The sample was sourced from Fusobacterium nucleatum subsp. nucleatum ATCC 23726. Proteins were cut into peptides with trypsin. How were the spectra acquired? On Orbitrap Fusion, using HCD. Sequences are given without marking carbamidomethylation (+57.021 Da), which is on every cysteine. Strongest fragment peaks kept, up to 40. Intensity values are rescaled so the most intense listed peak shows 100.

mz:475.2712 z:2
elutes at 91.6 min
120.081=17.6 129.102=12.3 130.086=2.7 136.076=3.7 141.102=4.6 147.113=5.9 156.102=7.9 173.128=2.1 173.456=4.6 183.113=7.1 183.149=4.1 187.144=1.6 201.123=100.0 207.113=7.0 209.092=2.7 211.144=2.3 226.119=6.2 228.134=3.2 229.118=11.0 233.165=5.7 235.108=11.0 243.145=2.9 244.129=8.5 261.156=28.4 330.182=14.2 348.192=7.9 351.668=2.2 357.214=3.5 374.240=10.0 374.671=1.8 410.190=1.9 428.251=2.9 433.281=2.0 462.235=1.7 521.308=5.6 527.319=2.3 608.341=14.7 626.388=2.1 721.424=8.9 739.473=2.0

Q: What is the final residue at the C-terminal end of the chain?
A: Lysine, i.e. K.

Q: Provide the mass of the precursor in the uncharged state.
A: From (m/z − 1.00728) × 2 we get 948.528 Da.

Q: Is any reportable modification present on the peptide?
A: No, none.

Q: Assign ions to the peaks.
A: y1 +K at 147.113 | y2 +N at 261.156 | y3 +I at 374.240 | y4 +F at 521.308 | y5 +S at 608.341 | y6 +I at 721.424 | b2 +DI at 229.118 | y1-H2O at 129.102 | y1-NH3 at 130.086 | y2-H2O at 243.145 | y2-NH3 at 244.129 | y3-NH3 at 357.214 | a2 at 201.123 | internal SF-CO at 207.113 | internal IN at 228.134 | internal SF at 235.108 | internal ISF-H2O at 330.182 | internal ISF at 348.192 | internal SFIN at 462.235 | imm(F) at 120.081

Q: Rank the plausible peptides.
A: DIISFINK (high)

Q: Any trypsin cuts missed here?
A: No site was missed.

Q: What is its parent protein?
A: Uncharacterized protein (HMPREF0397_1599, D5REG4), residues 223 to 230.

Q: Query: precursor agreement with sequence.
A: Calculation gives m/z 475.2713, hence an error of -0.2 ppm.

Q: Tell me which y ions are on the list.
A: y1, y2, y3, y4, y5 and y6.